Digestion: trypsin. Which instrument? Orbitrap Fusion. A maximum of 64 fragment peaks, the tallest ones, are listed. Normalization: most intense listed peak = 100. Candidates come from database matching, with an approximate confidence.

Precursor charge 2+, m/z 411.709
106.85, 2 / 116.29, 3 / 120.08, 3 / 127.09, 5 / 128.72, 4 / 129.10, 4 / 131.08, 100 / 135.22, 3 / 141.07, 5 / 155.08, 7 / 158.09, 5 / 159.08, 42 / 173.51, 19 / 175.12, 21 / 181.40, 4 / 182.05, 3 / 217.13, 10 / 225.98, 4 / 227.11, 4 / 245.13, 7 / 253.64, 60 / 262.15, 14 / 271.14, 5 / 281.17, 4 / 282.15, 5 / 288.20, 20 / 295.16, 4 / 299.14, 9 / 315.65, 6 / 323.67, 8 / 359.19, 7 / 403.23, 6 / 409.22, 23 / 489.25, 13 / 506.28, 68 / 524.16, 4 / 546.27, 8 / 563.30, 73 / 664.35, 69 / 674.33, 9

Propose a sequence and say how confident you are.
SATGPFSR [99%]

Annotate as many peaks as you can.
imm. F (120.08), int GP-CO (127.09), a2 (131.08), b2-H2O (141.07), int GP (155.08), y1-NH3 (158.09), b2 (159.08), y1 (175.12), y2-NH3 (245.13), y4^2 (253.64), y2 (262.15), y5^2 (282.15), b4-H2O (299.14), y6-H2O^2 (323.67), y7-H2O^2 (359.19), y3 (409.22), y4-NH3 (489.25), y4 (506.28), y5-NH3 (546.27), y5 (563.30), y6 (664.35)

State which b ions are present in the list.
b2.

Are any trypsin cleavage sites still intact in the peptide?
Zero.

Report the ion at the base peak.
The ion observed at m/z 131.08 is a2. It represents the first 2 residues (SA), charge 1+, minus CO.